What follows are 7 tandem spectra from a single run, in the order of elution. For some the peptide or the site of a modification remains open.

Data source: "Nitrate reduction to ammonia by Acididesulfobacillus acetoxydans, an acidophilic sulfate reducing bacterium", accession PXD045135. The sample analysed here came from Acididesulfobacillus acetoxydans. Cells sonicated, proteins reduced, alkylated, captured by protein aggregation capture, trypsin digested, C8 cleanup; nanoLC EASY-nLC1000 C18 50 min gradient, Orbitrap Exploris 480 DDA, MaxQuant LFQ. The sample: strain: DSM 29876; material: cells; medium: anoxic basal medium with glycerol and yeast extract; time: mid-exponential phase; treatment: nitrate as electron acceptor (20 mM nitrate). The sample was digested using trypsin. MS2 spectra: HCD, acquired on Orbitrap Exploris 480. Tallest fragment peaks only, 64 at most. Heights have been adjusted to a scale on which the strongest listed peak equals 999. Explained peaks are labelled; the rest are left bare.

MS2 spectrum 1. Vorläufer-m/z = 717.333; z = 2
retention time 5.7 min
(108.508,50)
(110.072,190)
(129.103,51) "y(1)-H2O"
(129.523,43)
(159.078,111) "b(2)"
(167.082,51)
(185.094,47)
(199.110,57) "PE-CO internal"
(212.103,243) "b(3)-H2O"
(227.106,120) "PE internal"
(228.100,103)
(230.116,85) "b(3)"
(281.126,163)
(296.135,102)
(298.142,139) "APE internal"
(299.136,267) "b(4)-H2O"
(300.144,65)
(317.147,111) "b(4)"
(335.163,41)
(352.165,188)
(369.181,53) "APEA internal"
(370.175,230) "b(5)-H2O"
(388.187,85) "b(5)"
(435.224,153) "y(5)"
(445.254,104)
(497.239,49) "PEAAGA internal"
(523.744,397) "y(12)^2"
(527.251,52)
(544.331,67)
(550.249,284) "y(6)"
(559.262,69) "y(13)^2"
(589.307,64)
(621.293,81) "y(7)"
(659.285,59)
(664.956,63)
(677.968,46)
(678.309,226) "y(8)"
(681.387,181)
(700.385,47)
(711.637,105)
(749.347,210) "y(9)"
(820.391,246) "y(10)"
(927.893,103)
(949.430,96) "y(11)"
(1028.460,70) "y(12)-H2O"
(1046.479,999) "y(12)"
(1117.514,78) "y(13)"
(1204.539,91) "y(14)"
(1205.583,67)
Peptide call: ASASAPEAAGAN[Deamidated]GSSGK (confidence 99%)
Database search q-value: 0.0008

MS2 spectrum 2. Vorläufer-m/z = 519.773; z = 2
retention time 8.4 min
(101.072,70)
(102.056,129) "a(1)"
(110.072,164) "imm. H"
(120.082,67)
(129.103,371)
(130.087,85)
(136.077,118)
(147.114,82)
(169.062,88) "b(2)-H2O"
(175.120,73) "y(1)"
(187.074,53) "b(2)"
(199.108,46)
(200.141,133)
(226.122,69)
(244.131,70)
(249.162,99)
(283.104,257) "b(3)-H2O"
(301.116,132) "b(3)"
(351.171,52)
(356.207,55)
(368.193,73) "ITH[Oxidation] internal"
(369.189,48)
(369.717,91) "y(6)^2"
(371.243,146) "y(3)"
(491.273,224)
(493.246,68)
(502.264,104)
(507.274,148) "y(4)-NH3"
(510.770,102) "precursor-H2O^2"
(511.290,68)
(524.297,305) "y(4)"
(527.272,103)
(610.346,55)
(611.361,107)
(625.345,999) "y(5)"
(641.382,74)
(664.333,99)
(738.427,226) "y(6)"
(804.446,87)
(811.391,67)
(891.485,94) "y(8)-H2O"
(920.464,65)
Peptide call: EGNITH[Oxidation]PVR (confidence 75%)

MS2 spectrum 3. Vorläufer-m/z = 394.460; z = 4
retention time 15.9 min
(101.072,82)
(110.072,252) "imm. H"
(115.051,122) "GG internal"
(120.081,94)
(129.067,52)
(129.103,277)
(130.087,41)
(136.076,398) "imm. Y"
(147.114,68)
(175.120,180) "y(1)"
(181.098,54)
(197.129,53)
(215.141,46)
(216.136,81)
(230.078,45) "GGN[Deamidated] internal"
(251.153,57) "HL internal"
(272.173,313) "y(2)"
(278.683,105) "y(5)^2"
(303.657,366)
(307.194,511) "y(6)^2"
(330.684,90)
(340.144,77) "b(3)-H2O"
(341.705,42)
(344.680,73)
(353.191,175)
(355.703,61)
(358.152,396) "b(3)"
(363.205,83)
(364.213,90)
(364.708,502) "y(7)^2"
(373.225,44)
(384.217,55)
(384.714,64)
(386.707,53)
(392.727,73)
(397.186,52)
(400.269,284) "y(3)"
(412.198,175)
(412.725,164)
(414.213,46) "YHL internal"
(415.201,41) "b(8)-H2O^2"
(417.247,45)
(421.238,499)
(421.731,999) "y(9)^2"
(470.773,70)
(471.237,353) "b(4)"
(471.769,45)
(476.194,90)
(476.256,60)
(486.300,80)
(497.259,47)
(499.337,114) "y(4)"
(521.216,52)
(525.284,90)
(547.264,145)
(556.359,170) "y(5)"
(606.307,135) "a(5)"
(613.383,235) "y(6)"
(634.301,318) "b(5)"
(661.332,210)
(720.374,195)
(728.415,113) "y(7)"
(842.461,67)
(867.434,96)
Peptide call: GYHLYVGGN[Deamidated]GGVKPR (confidence 90%)
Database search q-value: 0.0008

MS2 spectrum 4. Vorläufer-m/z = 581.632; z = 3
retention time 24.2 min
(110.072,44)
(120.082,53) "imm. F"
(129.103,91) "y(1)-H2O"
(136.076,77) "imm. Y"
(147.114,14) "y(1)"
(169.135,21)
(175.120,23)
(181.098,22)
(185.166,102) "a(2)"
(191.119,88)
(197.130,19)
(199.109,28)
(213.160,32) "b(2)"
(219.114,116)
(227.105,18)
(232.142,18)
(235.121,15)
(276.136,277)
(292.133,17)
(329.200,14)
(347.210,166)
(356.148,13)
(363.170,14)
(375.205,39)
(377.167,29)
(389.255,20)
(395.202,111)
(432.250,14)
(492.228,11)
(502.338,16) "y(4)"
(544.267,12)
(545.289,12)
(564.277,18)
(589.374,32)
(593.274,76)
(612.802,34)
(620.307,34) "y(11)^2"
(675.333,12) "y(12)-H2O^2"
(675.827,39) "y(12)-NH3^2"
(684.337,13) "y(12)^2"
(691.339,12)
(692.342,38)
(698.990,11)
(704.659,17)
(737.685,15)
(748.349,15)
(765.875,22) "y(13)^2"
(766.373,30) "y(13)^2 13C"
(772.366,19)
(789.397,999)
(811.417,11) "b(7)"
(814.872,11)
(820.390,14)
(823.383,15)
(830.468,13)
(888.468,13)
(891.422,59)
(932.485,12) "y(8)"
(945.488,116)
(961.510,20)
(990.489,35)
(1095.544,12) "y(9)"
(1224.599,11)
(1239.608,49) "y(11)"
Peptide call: LVYQGSYD[Dehydrated]DAFNKLK (confidence 20%); or LVYQGSYDD[Dehydrated]AFNKLK (confidence 20%)
The doubt is over which residue is modified.

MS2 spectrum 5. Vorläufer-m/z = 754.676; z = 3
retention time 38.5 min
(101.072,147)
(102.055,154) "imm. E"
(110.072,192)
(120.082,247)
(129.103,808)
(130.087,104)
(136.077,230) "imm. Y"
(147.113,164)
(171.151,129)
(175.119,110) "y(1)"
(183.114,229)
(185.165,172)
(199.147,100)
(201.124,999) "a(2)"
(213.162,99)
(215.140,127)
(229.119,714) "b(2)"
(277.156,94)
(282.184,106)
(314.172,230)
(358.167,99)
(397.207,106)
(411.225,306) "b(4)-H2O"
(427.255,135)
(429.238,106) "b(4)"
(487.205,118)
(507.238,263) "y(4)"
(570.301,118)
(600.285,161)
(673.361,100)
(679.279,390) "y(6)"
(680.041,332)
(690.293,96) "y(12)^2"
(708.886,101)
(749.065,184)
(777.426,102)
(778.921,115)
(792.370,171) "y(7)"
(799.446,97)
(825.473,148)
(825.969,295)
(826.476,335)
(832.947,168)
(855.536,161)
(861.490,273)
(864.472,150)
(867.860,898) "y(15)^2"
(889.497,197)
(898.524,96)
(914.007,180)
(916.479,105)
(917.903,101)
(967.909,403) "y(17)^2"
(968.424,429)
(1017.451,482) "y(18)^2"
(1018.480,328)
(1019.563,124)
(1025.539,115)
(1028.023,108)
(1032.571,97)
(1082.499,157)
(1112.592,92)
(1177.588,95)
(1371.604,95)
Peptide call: VEVTVPEEYMGDVIGDMNSR + a sodium ion in place of a proton (+21.982 Da) (site open) (confidence 40%)

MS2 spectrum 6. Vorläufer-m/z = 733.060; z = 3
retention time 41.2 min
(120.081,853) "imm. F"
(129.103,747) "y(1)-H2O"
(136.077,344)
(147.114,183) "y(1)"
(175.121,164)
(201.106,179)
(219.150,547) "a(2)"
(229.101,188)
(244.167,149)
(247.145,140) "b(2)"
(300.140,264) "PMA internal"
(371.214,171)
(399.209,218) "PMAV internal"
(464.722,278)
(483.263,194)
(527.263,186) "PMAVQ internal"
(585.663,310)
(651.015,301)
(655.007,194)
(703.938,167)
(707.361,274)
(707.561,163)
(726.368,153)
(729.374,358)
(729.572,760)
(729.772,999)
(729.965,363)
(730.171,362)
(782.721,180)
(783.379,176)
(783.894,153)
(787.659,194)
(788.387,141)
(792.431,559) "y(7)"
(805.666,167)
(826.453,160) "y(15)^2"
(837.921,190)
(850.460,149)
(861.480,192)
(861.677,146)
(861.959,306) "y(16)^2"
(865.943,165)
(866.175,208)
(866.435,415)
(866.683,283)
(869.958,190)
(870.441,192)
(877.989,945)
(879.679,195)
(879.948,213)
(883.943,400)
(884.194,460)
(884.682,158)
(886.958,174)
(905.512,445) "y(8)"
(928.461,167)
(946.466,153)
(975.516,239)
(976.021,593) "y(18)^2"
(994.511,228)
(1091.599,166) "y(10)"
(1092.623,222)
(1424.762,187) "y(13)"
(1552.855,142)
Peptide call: VFPMAVQFN[Deamidated]ASVIGLTMDKK (confidence 40%); or VFPMAVQFNASVIGLTMDKK isolated at M+1 (confidence 35%); or VFPMAVQ[Deamidated]FNASVIGLTMDKK (confidence 10%)

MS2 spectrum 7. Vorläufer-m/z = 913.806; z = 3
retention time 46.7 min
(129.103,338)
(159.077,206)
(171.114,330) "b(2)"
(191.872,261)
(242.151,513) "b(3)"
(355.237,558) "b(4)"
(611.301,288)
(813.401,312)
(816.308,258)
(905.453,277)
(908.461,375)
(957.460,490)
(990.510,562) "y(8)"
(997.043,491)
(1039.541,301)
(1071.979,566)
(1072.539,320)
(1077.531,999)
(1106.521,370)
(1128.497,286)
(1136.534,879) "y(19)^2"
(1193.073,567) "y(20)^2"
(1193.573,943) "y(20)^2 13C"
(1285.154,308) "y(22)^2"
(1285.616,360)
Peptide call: AVALIEETVENNPFISPYLQAQDR + a sodium ion in place of a proton (+21.982 Da) (site open) (confidence 40%)